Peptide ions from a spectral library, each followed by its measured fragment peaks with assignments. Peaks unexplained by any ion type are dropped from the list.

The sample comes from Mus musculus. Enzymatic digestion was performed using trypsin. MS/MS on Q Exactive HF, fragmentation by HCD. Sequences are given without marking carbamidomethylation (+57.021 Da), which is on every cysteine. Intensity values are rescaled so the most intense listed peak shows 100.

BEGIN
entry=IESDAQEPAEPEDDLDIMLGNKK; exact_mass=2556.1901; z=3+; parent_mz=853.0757
mz                    Relative intensity    Annotation
129.103               73                    y1-H2O
147.113               23                    y1
215.139               100                   a2
243.134               93                    b2
274.104               11                    internal SDA
275.208               9                     y2
298.140               84                    internal EPA
312.155               12                    b3-H2O
314.098               18                    internal ESD-H2O
329.146               15                    internal AQE
332.109               13                    internal ESD
342.130               30                    internal PED
402.163               16                    internal SDAQ
403.147               18                    internal ESDA
427.184               19                    b4-H2O
445.194               15                    b4
446.273               39                    y4
457.158               25                    internal PEDD
516.234               13                    b5
559.358               39                    y5
570.243               13                    internal PEDDL
685.268               17                    internal PEDDLD
690.398               37                    y6
773.333               11                    b7
803.483               36                    y7
918.510               36                    y8
1031.588              15                    y9
1146.618              20                    y10
1261.646              17                    y11
1487.734              39                    y13
1488.745              57                    y13 isotope
END
Probability correct: 0.99